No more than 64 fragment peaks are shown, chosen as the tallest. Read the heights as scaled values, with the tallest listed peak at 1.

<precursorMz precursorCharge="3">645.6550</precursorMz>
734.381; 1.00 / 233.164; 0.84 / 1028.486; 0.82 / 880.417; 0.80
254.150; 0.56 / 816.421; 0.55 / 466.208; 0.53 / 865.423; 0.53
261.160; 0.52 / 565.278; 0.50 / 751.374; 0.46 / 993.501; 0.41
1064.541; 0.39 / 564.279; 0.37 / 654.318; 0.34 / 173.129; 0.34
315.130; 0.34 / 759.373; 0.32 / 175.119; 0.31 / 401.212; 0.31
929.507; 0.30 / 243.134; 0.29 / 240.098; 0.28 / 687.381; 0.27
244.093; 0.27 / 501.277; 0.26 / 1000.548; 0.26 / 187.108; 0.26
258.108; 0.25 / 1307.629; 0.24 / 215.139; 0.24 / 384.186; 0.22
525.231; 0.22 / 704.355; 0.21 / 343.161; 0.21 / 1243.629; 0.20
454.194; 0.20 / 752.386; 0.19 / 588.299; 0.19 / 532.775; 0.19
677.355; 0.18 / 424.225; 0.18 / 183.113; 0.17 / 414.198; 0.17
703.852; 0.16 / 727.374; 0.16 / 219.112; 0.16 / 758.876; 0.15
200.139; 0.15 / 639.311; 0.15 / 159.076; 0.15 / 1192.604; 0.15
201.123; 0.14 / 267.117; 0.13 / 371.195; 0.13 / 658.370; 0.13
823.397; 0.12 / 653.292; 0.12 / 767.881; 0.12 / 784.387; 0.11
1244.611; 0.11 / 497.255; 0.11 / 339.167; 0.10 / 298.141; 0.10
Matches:
1. ASLEQVDQAIEK[+58.0055]VSGM[+15.9949]R | 75%
Measured neutral mass: 1933.943 Da
Peak identities: b2 159.076, y1 175.119, b3-H2O 254.150, int(DQA) 315.130, int(QVD) 343.161, int(LEQ) 371.195, int(VDQA) 414.198, y4 466.208, y8^2 497.255, y5-CH4SO 501.277, y9^2 532.775, y5 565.278, y11^2 654.318, y6-CH4SO 687.381, y12^2 703.852, y12^2 13C 704.355, y6 751.374, y13-H2O^2 758.876, y13-NH3^2 759.373, y13^2 767.881, y7-CH4SO 816.421, y14-H2O^2 823.397, y7 880.417, y8-CH4SO 929.507, y8 993.501, y9-CH4SO 1000.548, y9 1064.541, y10 1192.604, y11-CH4SO 1243.629, y11 1307.629

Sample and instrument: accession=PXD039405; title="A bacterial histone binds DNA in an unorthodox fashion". Proteolysis was carried out with trypsin. Note that fragmentation was by HCD.